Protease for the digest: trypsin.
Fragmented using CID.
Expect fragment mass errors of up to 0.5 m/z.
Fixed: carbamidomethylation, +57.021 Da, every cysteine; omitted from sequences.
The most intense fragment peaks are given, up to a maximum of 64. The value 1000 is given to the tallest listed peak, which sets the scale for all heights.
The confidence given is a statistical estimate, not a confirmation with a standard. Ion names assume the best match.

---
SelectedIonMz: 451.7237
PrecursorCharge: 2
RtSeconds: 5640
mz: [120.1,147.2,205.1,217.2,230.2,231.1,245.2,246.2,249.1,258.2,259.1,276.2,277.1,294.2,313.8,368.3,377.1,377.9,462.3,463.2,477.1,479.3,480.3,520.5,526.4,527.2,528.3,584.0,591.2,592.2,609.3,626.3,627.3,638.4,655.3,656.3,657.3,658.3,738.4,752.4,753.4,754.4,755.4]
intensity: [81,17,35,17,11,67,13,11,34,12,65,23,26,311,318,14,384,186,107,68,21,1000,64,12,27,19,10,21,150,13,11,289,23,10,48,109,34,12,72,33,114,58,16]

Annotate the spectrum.
294.2 [y2 +FK]; 479.3 [y4 +GQ]; 626.3 [y5 +F]; 313.8 [y5(2+)]; 276.2 [y2-18]; 462.3 [y4-17]; 259.1 [b2-18]; 591.2 [b5-18]; 738.4 [b6-18]; 249.1 [a2]; 120.1 [imm(F)]; 480.3 [y4 13C]; 627.3 [y5 13C]

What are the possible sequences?
EFFGQFK
Confidence: 95%
Also possible: -

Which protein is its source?
Triosephosphate isomerase (tpiA, Q6MP18, Bdellovibrio bacteriovorus), residues 20 to 26.

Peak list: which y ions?
y2, y4 and y5.